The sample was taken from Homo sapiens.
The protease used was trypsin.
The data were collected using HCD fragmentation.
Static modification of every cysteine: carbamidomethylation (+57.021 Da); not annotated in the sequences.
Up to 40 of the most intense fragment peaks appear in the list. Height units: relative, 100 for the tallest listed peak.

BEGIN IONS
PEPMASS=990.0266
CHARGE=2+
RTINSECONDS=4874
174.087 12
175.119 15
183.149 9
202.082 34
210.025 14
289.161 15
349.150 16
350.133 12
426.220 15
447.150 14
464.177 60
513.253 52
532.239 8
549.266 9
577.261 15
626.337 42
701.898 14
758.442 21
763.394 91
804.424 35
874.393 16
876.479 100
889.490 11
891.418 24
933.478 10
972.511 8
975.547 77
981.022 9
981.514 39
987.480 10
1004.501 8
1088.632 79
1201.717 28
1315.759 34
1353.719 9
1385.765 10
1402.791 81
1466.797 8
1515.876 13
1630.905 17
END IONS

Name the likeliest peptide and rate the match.
NSFN[Deamidated]ISNLLVLHLSHNR 0.99

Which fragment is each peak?
- y7+, 876.48
- y6+, 763.39
- y12+, 1402.79
- y9+, 1088.63
- y8+, 975.55
- b4+, 464.18
- y4+, 513.25
- y5+, 626.34
- prec-NH3++, 981.51
- b2+, 202.08
- y11+, 1315.76
- y10+, 1201.72
- b8+, 891.42
- y13++, 758.44
- y14+, 1630.91
- b8-NH3+, 874.39
- b3+, 349.15
- b5+, 577.26
- y1+, 175.12
- y3+, 426.22
- y2+, 289.16
- b4-NH3+, 447.15
- y12++, 701.90
- y13+, 1515.88
- a2+, 174.09
- internal-SFN[Deamidated], 350.13
- y15++, 889.49
- b9-NH3+, 987.48
- y12-NH3+, 1385.77
- prec-H2O++, 981.02
- a5+, 549.27
- b12+, 1353.72
- b13+, 1466.80
- b9+, 1004.50

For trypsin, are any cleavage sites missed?
None were missed.

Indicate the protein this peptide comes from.
Prolargin (PRELP, P51888), residues 286 to 302.